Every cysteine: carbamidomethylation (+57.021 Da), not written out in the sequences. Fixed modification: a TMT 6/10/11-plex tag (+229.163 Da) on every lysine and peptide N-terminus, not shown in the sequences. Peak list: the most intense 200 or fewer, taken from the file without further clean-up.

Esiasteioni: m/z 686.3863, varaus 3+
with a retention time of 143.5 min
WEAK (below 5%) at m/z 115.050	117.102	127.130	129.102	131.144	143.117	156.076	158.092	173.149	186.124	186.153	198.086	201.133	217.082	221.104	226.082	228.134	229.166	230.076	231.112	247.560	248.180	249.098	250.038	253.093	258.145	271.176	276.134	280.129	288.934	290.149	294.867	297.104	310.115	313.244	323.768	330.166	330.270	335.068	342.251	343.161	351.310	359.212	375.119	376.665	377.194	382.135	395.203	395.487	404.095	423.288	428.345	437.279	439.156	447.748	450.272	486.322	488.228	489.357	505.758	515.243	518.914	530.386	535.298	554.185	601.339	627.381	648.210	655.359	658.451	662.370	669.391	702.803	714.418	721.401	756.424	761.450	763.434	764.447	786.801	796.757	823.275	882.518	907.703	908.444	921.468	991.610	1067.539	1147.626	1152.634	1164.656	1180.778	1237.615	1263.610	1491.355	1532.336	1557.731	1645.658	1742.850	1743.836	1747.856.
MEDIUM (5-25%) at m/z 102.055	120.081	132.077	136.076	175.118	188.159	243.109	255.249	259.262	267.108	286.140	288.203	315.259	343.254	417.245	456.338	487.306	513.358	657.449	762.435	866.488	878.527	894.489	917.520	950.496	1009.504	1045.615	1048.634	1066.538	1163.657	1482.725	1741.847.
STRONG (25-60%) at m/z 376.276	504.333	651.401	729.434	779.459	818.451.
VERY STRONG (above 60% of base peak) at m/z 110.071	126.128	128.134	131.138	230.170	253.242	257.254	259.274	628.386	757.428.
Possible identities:
1. ILGDEHN(+0.98)GLVQFQK [99%]
Molecular formula: C87[13C]8H151N21[15N]2O27; Intensity explained: 60%; Cleavages seen: 13 of 13; Source protein: Methyltransferase domain-containing protein (MGAL_10B077778, A0A8B6DHM6); Species: Mytilus galloprovincialis
Peak assignments: 102.055: Imm-E | 110.071: Imm-H | 120.081: Imm-F | 126.128: reporter ion | 127.130: reporter ion | 128.134: reporter ion | 131.138: reporter ion | 131.144: reporter ion | 228.134: int(VQ) | 230.170: intact tag | 249.098: int(EH-H2O) | 253.093: int(HN(+0.98)) | 267.108: int(EH) | 276.134: int(QF) | 286.140: int(LGD) | 310.115: int(HN(+0.98)G) | 315.259: a1 | 343.254: b1 | 376.276: y1 | 382.135: int(DEH) | 428.345: a2 | 439.156: int(GDEH) | 447.748: b6 2+ | 456.338: b2 | 486.322: y2-H2O | 487.306: y2-NH3 | 504.333: y2 | 513.358: b3 | 628.386: b4 | 651.401: y3 | 729.434: a5 | 757.428: b5 | 761.450: y4-H2O | 762.435: y4-NH3 | 763.434: y4-NH3 M+1 | 779.459: y4 | 866.488: a6 | 878.527: y5 | 894.489: b6 | 991.610: y6 | 1048.634: y7 | 1066.538: b8 | 1067.539: b8 M+1 | 1163.657: y8 | 1164.656: y8 M+1

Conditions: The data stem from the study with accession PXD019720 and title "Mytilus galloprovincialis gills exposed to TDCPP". The sample was prepared from Mytilus galloprovincialis. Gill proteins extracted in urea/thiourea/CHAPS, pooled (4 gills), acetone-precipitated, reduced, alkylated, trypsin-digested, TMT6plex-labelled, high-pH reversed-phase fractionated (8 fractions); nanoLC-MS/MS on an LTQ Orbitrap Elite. Recorded for this sample: run type: fraction series; material: gills; mixed conditions: control, solvent control (acetone) and TDCPP 10 µg/L at 7 and 28 days; extract: high pH reversed-phase peptide fraction; fraction: fraction 4. The digesting enzyme was trypsin. The experiment used LTQ Orbitrap Elite as its mass spectrometer.